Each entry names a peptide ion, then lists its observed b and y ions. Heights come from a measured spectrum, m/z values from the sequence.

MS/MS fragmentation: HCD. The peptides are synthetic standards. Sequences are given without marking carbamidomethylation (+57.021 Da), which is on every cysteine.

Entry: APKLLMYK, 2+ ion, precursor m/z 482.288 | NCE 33
147.113 385 <y1>
169.097 160 <b2>
297.192 56 <b3>
310.176 304 <y2>
327.704 6 <b6++>
398.243 124 <y6++>
410.276 83 <b4>
441.217 199 <y3>
446.770 999 <y7++>
523.360 71 <b5>
554.301 206 <y4>
654.401 112 <b6>
667.385 470 <y5>
795.480 393 <y6>
817.464 50 <b7>
892.532 93 <y7>

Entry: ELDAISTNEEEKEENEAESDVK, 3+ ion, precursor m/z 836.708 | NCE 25
147.113 32 <y1>
243.134 78 <b2>
246.181 66 <y2>
358.161 59 <b3>
361.208 8 <y3>
429.198 152 <b4>
446.206 3 <y8++>
448.240 27 <y4>
542.282 64 <b5>
577.283 39 <y5>
629.314 12 <b6>
639.296 15 <y11++>
648.320 39 <y6>
703.818 13 <y12++>
730.362 10 <b7>
744.839 3 <b13++>
768.339 18 <y13++>
777.362 34 <y7>
809.360 32 <b14++>
832.860 25 <y14++>
889.882 74 <y15++>
891.405 54 <y8>
930.903 4 <b16++>
940.406 155 <y16++>
966.421 22 <b17++>
983.922 999 <y17++>
1020.448 43 <y9>
1040.464 260 <y18++>
1075.982 111 <y19++>
1133.496 289 <y20++>
1149.491 24 <y10>
1181.506 12 <b21++>
1190.038 5 <y21++>
1277.586 9 <y11>
1406.628 7 <y12>

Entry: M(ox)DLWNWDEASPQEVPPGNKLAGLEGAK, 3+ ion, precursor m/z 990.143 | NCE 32
147.113 70 <y1>
263.070 405 <b2>
275.171 93 <y3>
376.154 588 <b3>
404.214 50 <y4>
562.233 96 <b4>
574.320 69 <y6>
577.830 124 <y12++>
626.356 820 <y13++>
645.357 79 <y7>
675.891 37 <y14++>
676.276 78 <b5>
758.441 65 <y8>
852.968 169 <y17++>
862.355 50 <b6>
896.484 36 <y18++>
1054.037 48 <y21++>
1057.600 73 <y11>
1147.077 67 <y22++>
1154.653 147 <y12>
1251.706 999 <y13>
1350.774 52 <y14>
1704.928 48 <y17>

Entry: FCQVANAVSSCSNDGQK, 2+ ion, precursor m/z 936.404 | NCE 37
147.113 80 <y1>
308.106 999 <b2>
332.193 501 <y3>
436.165 660 <b3>
447.220 293 <y4>
535.233 103 <b4>
561.263 301 <y5>
648.295 310 <y6>
808.325 255 <y7>
895.357 383 <y8>
982.389 696 <y9>
1081.458 280 <y10>
1152.495 135 <y11>
1266.538 126 <y12>
1337.575 374 <y13>

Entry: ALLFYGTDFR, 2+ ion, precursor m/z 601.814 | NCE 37
175.119 115 <y1>
185.128 625 <b2>
298.213 195 <b3>
322.187 999 <y2>
379.677 4 <y6++>
437.214 18 <y3>
445.281 6 <b4>
538.262 27 <y4>
595.283 283 <y5>
758.347 407 <y6>
905.415 325 <y7>
1018.499 128 <y8>
1028.509 1 <b9>
1131.583 2 <y9>

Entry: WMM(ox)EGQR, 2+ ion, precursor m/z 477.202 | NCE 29
175.119 141 <y1>
303.178 32 <y2>
318.127 120 <b2>
318.642 46 <y5++>
360.199 340 <y3>
384.162 79 <y6++>
465.162 32 <b3>
489.242 406 <y4>
636.277 999 <y5>
767.317 913 <y6>

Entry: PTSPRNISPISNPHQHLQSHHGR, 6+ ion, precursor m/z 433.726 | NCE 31
175.119 60 <y1>
185.103 145 <y3++>
199.108 115 <b2>
232.140 176 <y2>
253.633 45 <y4++>
270.150 28 <b5++>
286.140 27 <b3>
297.149 61 <y5++>
327.172 249 <b6++>
361.178 60 <y6++>
367.188 25 <y9+++>
369.199 256 <y3>
383.714 517 <b7++>
412.875 386 <y10+++>
417.720 145 <y7++>
427.230 999 <b8++>
445.226 725 <y11+++>
475.756 175 <b9++>
483.240 59 <y12+++>
486.250 181 <y8++>
506.258 156 <y4>
512.251 230 <y13+++>
539.294 15 <b5>
549.945 41 <y14+++>
550.279 175 <y9++>
582.296 87 <y15+++>
593.290 221 <y5>
618.808 232 <y10++>
653.337 86 <b6>
667.335 408 <y11++>
721.349 174 <y6>
724.356 18 <y12++>
766.421 75 <b7>
767.872 152 <y13++>
824.414 31 <y14++>
834.433 101 <y7>
853.453 112 <b8>
971.492 82 <y8>
1099.550 48 <y9>

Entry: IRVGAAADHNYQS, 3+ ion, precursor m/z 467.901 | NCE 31
106.050 219 <y1>
213.645 5 <b4++>
234.108 10 <y2>
249.163 14 <b5++>
270.192 22 <b2>
284.682 21 <b6++>
320.200 4 <b7++>
369.261 4 <b3>
377.714 7 <b8++>
426.282 51 <b4>
446.243 284 <b9++>
497.319 215 <b5>
503.265 999 <b10++>
568.357 140 <b6>
584.797 387 <b11++>
639.394 25 <b7>
648.826 64 <b12++>
754.421 122 <b8>
891.480 37 <b9>
1005.522 6 <b10>
1168.586 3 <b11>

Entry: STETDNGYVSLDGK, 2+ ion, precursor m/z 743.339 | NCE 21
147.113 26 <y1>
189.087 315 <b2>
204.134 278 <y2>
318.130 199 <b3>
319.161 425 <y3>
419.177 217 <b4>
432.245 182 <y4>
519.277 999 <y5>
534.204 194 <b5>
584.778 77 <y11++>
618.346 487 <y6>
648.247 106 <b6>
649.299 594 <y12++>
699.823 135 <y13++>
705.269 61 <b7>
781.409 195 <y7>
838.430 469 <y8>
868.332 123 <b8>
952.473 407 <y9>
967.400 212 <b9>
1054.432 52 <b10>
1067.500 508 <y10>
1167.516 54 <b11>
1168.548 797 <y11>
1282.543 113 <b12>
1297.591 324 <y12>
1339.565 15 <b13>

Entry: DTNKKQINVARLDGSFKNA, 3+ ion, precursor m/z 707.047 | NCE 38
204.098 999 <y2>
217.082 759 <b2>
240.134 273 <y4++>
331.125 234 <b3>
332.193 387 <y3>
587.315 360 <b5>
634.857 136 <b11++>
715.373 442 <b6>
748.913 275 <b13++>
777.423 512 <b14++>
820.939 667 <b15++>
828.457 178 <b7>
894.474 482 <b16++>

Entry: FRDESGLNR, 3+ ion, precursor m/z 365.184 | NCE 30
175.119 604 <y1>
289.162 999 <y2>
402.246 462 <y3>
419.204 327 <b3>
459.267 769 <y4>
546.299 108 <y5>
548.246 212 <b4>
692.300 285 <b6>

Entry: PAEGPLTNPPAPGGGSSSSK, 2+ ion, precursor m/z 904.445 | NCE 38
147.113 28 <y1>
169.097 167 <b2>
234.145 52 <y2>
298.140 136 <b3>
321.177 44 <y3>
355.161 129 <b4>
408.209 56 <y4>
452.214 32 <b5>
466.228 25 <y11++>
495.241 38 <y5>
514.754 72 <y12++>
552.262 44 <y6>
565.298 68 <b6>
609.284 65 <y7>
763.358 891 <y9>
780.389 80 <b8>
834.395 154 <y10>
877.441 20 <b9>
931.448 279 <y11>
974.494 5 <b10>
1028.501 999 <y12>
1045.531 22 <b11>
1142.544 53 <y13>
1243.591 26 <y14>
1453.728 5 <y16>

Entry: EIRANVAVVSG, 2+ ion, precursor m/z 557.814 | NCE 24
163.071 400 <y2>
262.140 265 <y3>
342.195 26 <b6++>
361.208 23 <y4>
377.714 268 <b7++>
399.235 8 <b3>
427.248 632 <b8++>
432.245 11 <y5>
476.782 339 <b9++>
520.298 224 <b10++>
531.314 3 <y6>
584.315 12 <b5>
683.383 69 <b6>
754.421 313 <b7>
853.489 999 <b8>
872.495 4 <y9>
952.557 349 <b9>